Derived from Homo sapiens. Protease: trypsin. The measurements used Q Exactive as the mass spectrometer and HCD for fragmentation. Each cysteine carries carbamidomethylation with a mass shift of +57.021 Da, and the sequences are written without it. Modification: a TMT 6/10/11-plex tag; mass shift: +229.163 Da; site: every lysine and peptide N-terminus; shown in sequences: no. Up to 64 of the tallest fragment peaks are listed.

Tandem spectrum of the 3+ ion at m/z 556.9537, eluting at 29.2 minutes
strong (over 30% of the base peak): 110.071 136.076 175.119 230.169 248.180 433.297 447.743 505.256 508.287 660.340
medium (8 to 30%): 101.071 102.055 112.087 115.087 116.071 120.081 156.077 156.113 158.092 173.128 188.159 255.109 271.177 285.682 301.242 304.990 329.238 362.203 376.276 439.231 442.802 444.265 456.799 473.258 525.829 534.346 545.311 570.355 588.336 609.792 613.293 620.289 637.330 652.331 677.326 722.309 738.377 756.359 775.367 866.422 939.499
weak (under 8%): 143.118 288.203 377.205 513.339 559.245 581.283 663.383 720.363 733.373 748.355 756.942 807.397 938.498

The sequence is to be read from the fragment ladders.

The precursor's neutral mass is 1667.839 Da, given m/z 556.9537 and charge 3+.

Stepping through the y ions from the C-terminus, beginning from water plus a proton (19.018):
y1 175.119: +156.101 = R
y2 288.203: +113.084 = L/I
y4 508.287: +220.084 = a gap that may be G + Y (this step gives no order)
y5 637.330: +129.043 = E
y6 738.377: +101.047 = T
Remaining mass between the last y ion and MH+: 930.47 = unidentified residues

b ions, from the N-terminus, starting at a proton (1.007):
b1 329.238: +328.231 = V with the terminal +229.16
b2 444.265: +115.027 = D
b3 545.311: +101.046 = T
b4 660.340: +115.029 = D
b5 775.367: +115.027 = D

From b 775.367, y 738.377 and the neutral mass: 156.11 = R

That gives VDTDDRTE{220.084}LR; these steps do not settle the rest. Mass does not tell L from I, so L stands for either.

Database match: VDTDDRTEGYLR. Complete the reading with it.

The gap of 220.084 is GY, calculated 220.085.
Calculated mass 1667.832 Da; observed 1667.839 Da.

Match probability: 0.99
What each peak is: E immonium at 102.055, R-NH3 immonium at 112.087, Y immonium at 136.076, y1-NH3 at 158.092, y1 at 175.119, tag ion at 230.169, y2-NH3 at 271.177, y2 at 288.203, a1 at 301.242, b1 at 329.238, y7-NH3²⁺ at 439.231, b2 at 444.265, y7²⁺ at 447.743, y8²⁺ at 505.256, y4 at 508.287, b3 at 545.311, b8²⁺ at 581.283, b9²⁺ at 609.792, y10²⁺ at 613.293, y5 at 637.330, b4 at 660.340, y6-H2O at 720.363, y6 at 738.377, b5 at 775.367
Probable co-eluting peptide: GDAM(ox)IM(ox)EETGK, charge 3, m/z 557.95; its peaks: y1 at 376.276, y2 at 433.297, b3 at 473.258, y3 at 534.346, b4 at 620.289, y4 at 663.383, b5 at 733.373